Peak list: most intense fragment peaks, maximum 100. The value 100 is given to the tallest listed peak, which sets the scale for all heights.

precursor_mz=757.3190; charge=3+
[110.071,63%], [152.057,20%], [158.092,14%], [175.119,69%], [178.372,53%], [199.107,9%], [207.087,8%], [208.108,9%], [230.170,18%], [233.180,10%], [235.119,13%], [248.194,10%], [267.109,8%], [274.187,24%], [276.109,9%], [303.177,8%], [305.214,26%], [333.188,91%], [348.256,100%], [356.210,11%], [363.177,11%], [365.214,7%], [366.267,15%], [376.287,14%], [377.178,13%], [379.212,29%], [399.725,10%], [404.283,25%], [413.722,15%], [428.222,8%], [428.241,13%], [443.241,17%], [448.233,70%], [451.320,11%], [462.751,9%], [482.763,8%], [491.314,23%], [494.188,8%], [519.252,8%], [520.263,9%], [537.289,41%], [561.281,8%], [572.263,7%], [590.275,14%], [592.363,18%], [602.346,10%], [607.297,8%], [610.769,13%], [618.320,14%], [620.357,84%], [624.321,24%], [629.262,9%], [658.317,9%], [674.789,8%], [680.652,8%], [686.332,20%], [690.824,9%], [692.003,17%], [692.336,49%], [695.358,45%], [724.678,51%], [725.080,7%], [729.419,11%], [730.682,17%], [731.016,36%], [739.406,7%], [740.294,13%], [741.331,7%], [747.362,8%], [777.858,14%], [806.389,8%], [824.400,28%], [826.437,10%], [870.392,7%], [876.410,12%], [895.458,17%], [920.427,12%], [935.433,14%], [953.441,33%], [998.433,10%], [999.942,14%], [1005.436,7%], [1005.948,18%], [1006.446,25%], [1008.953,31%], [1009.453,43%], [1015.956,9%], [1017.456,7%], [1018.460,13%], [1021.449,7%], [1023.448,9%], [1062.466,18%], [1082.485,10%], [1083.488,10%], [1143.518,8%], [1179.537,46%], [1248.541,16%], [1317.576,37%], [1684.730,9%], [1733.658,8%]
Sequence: [TMTpro]-VSEHS[Phospho]S[Phospho]PEEEASPHQR 99%
Modified residues: a TMTpro tag on the N-terminus, phosphorylation on S5 and phosphorylation on S6 | Theoretical neutral mass: 2268.9374 Da | Error: -1.0 ppm | Intensity explained: 37% | Protein: Protein phosphatase 1 regulatory subunit 1B (Ppp1r1b, Q60829)
Peak labels: 175.119 y1 | 303.177 y2 | 537.289 y4 | 624.321 y5 | 695.358 y6 | 824.400 y7 | 953.441 y8 | 1082.485 y9 | 1179.537 y10 | 590.275 y10++ | 404.283 b1 | 491.314 b2 | 620.357 b3 | 379.212 b4++ | 1733.658 b12 | 158.092 y1-NH3 | 520.263 y4-NH3 | 607.297 y5-NH3 | 806.389 y7-H2O | 935.433 y8-H2O | 602.346 b3-H2O | 739.406 b4-H2O | 826.437 b5-H3PO4 | 413.722 b5-H3PO4++ | 674.789 b9-H3PO4++ | 376.287 a1 | 592.363 a3 | 363.177 internal PHQ | 110.071 imm(H) | 305.214 intact tag | 1083.488 y9 iso1

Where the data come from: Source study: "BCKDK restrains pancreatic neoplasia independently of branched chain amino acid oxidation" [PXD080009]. The sample was obtained from Mus musculus. The sample: material: pancreas tissue; extract: phosphopeptide enrichment (Fe-NTA). The sample was digested using trypsin. Acquisition: HCD on Orbitrap Fusion Lumos.